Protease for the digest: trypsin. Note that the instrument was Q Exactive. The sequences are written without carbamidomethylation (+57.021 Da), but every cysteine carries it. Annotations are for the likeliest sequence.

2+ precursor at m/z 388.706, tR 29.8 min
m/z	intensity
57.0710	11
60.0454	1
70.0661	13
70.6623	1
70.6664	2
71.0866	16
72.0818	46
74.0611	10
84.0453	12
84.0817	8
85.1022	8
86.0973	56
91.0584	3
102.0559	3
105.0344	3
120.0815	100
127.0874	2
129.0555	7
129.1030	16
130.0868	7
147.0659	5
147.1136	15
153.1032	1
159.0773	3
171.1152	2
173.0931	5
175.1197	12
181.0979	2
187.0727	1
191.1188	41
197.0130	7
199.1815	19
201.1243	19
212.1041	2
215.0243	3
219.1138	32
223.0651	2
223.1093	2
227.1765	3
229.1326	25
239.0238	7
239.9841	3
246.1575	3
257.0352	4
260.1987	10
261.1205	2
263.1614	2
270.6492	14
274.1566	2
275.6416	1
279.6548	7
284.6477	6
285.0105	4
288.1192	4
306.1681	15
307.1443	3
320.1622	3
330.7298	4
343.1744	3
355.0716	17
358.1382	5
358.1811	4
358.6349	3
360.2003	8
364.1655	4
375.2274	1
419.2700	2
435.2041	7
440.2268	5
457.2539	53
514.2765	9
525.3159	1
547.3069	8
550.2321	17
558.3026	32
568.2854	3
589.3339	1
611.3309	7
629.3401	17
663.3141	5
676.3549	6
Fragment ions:
70.0661 → P immonium
74.0611 → T immonium
120.0815 → F immonium
173.0931 → int AT
175.1197 → y1
191.1188 → a2
212.1041 → int PN
219.1138 → b2
229.1326 → y4++
246.1575 → y2
270.6492 → y5-H2O++
279.6548 → y5++
306.1681 → y6-H2O++
320.1622 → b3
343.1744 → y3-NH3
360.2003 → y3
440.2268 → y4-NH3
457.2539 → y4
558.3026 → y5
611.3309 → y6-H2O
629.3401 → y6
Assignment: FATPNAR
Match probability: 0.99
PTMs: none; Chemical formula: C34H53N11O10; Theoretical neutral mass: 775.3977 Da; Share of listed intensity explained: 49%; Bond coverage: 6 of 6; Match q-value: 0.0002; Neutral mass: 775.397 Da; Residues whose order the peaks leave open: none
Apparently also in the isolation window: LLDAGCK (2+), giving y1 147.1136, b2 227.1765, y2 307.1443, y3 364.1655, y4 435.2041, y5 550.2321, y6 663.3141